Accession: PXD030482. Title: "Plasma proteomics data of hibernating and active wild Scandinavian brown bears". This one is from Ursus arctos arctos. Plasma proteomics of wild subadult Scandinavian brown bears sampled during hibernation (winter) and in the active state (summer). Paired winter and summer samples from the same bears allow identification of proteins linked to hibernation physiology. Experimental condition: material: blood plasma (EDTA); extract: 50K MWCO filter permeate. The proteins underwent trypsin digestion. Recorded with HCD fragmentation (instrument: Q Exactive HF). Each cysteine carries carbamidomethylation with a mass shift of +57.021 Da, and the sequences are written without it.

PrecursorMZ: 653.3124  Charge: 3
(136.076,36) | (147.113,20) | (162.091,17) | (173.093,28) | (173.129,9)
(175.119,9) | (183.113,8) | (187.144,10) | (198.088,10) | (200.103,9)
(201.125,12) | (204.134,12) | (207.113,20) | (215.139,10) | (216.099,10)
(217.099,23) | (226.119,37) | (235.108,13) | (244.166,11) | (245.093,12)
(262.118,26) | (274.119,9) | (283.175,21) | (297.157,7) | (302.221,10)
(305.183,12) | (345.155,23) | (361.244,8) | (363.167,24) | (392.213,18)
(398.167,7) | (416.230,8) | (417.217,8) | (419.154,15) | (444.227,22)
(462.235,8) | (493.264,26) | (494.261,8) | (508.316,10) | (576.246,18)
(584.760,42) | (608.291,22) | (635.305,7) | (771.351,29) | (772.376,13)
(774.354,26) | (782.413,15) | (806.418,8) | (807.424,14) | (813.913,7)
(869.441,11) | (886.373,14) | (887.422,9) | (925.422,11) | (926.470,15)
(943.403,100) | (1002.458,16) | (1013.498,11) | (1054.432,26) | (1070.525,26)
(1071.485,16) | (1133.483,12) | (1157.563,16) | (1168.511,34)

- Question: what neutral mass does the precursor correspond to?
  From (m/z − 1.00728) × 3 we get 1956.915 Da.

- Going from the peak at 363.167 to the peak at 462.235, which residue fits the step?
  Gap: 99.068 | Match: valine (V) | Residue mass: 99.068

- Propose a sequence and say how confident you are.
  * FNTVITNPQGDYDTSTGK [confident, 99%]

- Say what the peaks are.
  136.076 immonium Y
147.113 y1
173.129 internal TV-CO
183.113 internal TV-H2O
187.144 internal IT-CO
198.088 internal NT-H2O
201.125 internal TV
204.134 y2
215.139 internal IT
216.099 internal NT
226.119 internal PQ
245.093 b2-NH3
262.118 b2
305.183 y3
345.155 b3-H2O
363.167 b3
392.213 y4
398.167 internal PQGD
444.227 b4-H2O
462.235 b4
493.264 y5
576.246 y11-NH3²⁺
584.760 y11²⁺
608.291 y6
771.351 y7
886.373 y8
943.403 y9
1054.432 y10-NH3
1168.511 y11